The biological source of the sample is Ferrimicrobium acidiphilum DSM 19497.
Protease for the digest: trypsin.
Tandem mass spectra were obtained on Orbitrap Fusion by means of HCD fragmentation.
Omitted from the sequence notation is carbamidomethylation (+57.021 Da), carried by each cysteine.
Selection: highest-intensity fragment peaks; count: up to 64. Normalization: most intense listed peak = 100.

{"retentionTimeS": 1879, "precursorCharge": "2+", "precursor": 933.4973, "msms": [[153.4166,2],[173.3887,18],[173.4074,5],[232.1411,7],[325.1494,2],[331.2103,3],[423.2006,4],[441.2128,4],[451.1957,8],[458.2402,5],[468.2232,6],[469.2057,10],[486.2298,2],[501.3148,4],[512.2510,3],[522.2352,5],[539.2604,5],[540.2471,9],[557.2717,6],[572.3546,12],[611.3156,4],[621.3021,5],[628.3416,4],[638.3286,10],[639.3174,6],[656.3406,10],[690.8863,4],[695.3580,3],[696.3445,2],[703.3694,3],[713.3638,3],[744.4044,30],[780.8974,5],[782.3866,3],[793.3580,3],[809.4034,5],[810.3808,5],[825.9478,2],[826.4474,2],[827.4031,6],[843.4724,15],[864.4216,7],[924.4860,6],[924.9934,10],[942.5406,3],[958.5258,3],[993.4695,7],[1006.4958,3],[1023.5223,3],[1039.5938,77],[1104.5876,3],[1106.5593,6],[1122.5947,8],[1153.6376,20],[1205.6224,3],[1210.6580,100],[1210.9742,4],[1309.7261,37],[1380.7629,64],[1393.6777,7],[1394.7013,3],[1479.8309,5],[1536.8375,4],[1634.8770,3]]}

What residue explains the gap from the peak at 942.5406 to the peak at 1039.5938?
The gap equals 97.0532 and corresponds to proline (P), which has a residue mass of 97.0528.

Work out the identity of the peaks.
232.14 (y2 +GR), 331.21 (y3 +V), 501.31 (y5 +GL), 572.35 (y6 +A), 744.40 (y8 +GD), 843.47 (y9 +V), 942.54 (y10 +V), 1039.59 (y11 +P), 1153.64 (y12 +N), 1210.66 (y13 +G), 1309.73 (y14 +V), 1380.76 (y15 +A), 690.89 (y15²⁺), 1479.83 (y16 +V), 825.95 (y18²⁺ +NG), 486.23 (b6), 557.27 (b7 +A), 656.34 (b8 +V), 713.36 (b9 +G), 827.40 (b10 +N), 1023.52 (b12 +PV), 1122.59 (b13 +V), 826.45 (y9-NH3), 468.22 (b6-H2O), 469.21 (b6-NH3), 539.26 (b7-H2O), 540.25 (b7-NH3), 638.33 (b8-H2O), 639.32 (b8-NH3), 810.38 (b10-NH3), 1006.50 (b12-NH3), 1104.59 (b13-H2O), 458.24 (a6), 628.34 (a8), 924.49 (p-H2O²⁺), 924.99 (p-NH3²⁺)

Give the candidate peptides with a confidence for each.
GSANGVAVGNPVVGDAGLVGR
Confidence: near certain, 99%

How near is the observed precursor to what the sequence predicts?
Calculated m/z 933.4950 implies an error of +2.4 ppm.

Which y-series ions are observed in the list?
y2, y3, y5, y6, y8, y9, y10, y11, y12, y13, y14, y15, y16 and y18.

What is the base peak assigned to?
The peak at m/z 1210.6580 belongs to y13, i.e. the last 13 residues (GNPVVGDAGLVGR), charge 1+.